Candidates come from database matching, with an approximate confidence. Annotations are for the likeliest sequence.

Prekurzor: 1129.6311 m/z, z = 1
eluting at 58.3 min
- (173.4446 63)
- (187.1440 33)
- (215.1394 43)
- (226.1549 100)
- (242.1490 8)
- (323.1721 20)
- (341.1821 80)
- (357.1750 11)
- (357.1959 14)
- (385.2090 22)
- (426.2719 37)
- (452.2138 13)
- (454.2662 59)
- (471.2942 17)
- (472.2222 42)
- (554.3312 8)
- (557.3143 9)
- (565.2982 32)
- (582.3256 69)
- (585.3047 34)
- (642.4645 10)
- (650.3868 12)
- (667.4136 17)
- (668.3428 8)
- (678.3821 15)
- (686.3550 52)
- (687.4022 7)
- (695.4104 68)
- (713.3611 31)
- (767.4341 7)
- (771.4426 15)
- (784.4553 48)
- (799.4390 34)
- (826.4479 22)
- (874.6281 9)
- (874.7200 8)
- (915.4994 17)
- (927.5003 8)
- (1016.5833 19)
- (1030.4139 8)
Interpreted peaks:
| m/z | ion |
|---|---|
| 187.1440 | a2 |
| 215.1394 | b2 |
| 341.1821 | PKD internal |
| 357.1750 | DIQ internal |
| 357.1959 | MPK internal |
| 426.2719 | y4-H2O |
| 454.2662 | PKDI internal |
| 472.2222 | MPKD internal |
| 582.3256 | PKDIQ internal |
| 668.3428 | b6-H2O |
| 686.3550 | b6 |
| 687.4022 | y6 |
| 695.4104 | PKDIQL internal |
| 767.4341 | y7-NH3 |
| 771.4426 | a7 |
| 784.4553 | y7 |
| 799.4390 | b7 |
| 915.4994 | y8 |
| 927.5003 | b8 |
Peptide call: TIMPKDIQLA
Match probability: 0.99
Close rivals: none close
Formula: C50H88N12O15S
Calculated mass: 1128.6213 Da
Explained intensity: 58%
Bond coverage: 6 of 9
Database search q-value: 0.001
Precursor neutral mass: 1128.624 Da

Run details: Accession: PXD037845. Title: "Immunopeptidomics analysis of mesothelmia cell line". Taxonomy: Homo sapiens. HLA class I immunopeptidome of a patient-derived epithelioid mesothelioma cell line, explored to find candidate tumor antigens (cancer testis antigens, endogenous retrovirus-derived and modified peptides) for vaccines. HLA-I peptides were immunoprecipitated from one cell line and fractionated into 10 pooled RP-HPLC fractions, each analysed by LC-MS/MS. Digestion protocol: none (no protease). What were the spectra measured on? Orbitrap Fusion.